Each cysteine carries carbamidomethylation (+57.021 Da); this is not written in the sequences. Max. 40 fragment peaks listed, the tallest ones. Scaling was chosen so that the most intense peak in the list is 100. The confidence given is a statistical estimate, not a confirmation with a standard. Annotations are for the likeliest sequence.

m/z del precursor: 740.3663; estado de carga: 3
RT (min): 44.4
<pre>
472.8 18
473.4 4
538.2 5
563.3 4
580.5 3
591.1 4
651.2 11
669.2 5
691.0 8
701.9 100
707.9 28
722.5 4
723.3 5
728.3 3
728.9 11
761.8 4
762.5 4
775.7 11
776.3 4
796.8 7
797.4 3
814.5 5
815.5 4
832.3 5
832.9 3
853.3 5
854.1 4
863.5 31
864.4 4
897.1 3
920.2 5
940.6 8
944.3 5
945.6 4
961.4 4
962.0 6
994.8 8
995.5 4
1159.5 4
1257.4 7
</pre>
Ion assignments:
  472.8 y8^2
  538.2 y4
  651.2 y5
  691.0 y12-98^2 or y11^2
  707.9 precursor-98^3
  723.3 b7-18
  775.7 b14-18^2
  796.8 y13^2
  853.3 y14^2
  940.6 y16^2
  944.3 y8
Assignment: EPLSSINPQKT[Phospho]PPVLS[Phospho]PVR (confidence 0.60) or EPLSS[Phospho]INPQKTPPVLS[Phospho]PVR (confidence 0.25) or EPLS[Phospho]SINPQKTPPVLS[Phospho]PVR (confidence 0.15)
The peaks do not settle the modification site.
Neutral mass: 2218.077 Da

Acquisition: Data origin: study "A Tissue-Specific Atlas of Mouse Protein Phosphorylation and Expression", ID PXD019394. Organism of origin: Mus musculus. Conditions of this sample: run type: fraction series; material: testis; extract: phosphopeptides, SCX-IMAC enrichment; fraction: 4. Digested with trypsin. These are CID spectra acquired on LTQ Orbitrap. MS2 resolution: low (0.5 m/z tolerance).